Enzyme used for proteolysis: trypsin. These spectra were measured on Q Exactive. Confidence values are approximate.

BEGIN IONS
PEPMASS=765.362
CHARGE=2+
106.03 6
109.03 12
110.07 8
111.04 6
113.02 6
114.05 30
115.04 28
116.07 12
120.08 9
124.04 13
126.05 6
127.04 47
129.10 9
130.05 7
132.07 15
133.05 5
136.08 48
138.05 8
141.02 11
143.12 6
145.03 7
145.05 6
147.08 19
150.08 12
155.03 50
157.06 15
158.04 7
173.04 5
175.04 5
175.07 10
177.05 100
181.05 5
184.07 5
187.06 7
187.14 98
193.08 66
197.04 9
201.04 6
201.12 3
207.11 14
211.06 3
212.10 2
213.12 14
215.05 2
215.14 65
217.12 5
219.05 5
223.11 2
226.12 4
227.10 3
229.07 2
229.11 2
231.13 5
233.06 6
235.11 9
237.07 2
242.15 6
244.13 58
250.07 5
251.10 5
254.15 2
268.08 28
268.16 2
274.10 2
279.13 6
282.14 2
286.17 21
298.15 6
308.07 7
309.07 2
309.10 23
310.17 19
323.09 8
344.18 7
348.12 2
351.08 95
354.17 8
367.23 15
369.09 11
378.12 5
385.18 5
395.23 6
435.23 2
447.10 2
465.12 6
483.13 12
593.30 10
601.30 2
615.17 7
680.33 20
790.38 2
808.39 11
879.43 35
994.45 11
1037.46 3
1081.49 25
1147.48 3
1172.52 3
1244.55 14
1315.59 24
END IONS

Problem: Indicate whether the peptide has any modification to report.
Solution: No, none to report.

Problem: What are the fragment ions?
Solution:
y1 +P	116.07
y2 +Y	279.13
y3 +R	435.23
y5 +GT	593.30
y6 +S	680.33
y7 +Q	808.39
y8 +A	879.43
y10 +SD	1081.49
y11 +Y	1244.55
y12 +A	1315.59
b2 +TL	215.14
b3 +A	286.17
y7-H2O	790.38
b3-H2O	268.16
a2	187.14
int SDA	274.10
immonium Y	136.08

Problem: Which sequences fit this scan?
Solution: TLAYSDAQSGTRYP
Confidence in the match: 0.99
Also possible: -

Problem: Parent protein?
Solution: Crh-like protein (An01g11010, A0A3F3R6T1), residues 182 to 195; it is shared, with other genes numbering 2.

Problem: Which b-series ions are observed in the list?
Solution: b2 and b3.

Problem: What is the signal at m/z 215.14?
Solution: m/z 215.14 is due to b2, that is, the first 2 residues (TL), charge 1+.